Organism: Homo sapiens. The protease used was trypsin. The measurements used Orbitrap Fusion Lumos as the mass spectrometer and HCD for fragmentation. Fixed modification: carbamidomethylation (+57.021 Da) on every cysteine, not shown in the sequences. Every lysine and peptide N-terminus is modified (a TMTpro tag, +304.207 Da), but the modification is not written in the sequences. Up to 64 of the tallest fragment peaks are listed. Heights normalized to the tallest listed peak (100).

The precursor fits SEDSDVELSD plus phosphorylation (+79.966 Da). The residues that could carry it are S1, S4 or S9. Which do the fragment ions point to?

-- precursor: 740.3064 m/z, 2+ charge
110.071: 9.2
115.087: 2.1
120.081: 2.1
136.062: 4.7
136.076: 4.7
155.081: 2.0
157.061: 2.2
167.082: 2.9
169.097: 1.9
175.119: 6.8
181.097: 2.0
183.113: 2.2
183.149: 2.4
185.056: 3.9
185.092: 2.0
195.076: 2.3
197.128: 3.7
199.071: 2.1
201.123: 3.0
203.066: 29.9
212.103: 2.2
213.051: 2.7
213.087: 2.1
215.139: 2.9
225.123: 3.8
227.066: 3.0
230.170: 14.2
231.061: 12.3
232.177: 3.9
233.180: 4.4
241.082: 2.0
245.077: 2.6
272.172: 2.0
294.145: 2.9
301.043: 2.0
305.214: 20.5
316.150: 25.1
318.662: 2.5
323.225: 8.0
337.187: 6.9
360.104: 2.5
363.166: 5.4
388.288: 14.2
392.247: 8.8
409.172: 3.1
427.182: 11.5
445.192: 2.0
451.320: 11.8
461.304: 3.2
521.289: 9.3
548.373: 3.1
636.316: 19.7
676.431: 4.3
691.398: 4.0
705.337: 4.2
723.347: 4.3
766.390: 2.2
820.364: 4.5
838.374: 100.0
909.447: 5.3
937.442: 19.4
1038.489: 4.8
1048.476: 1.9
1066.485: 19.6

It is S9, and not S4, that fits b5 at 838.374, b6 at 937.442 and b7 at 1066.485. Supporting ion data: b3 at 636.316, b5 at 838.374 and b7 at 1066.485. Fit: S9, not S1. The site turns out to be S9: SEDSDVELS[Phospho]D.

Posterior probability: 0.99
Fragment matches: 203.066 -> y2-H3PO4, 227.066 -> int ED-H2O, 245.077 -> int ED, 301.043 -> y2, 305.214 -> tag ion, 316.150 -> y3-H3PO4, 392.247 -> b1, 445.192 -> y4-H3PO4, 521.289 -> b2, 636.316 -> b3, 705.337 -> b4-H2O, 723.347 -> b4, 820.364 -> b5-H2O, 838.374 -> b5, 909.447 -> a6, 937.442 -> b6, 1038.489 -> a7, 1048.476 -> b7-H2O, 1066.485 -> b7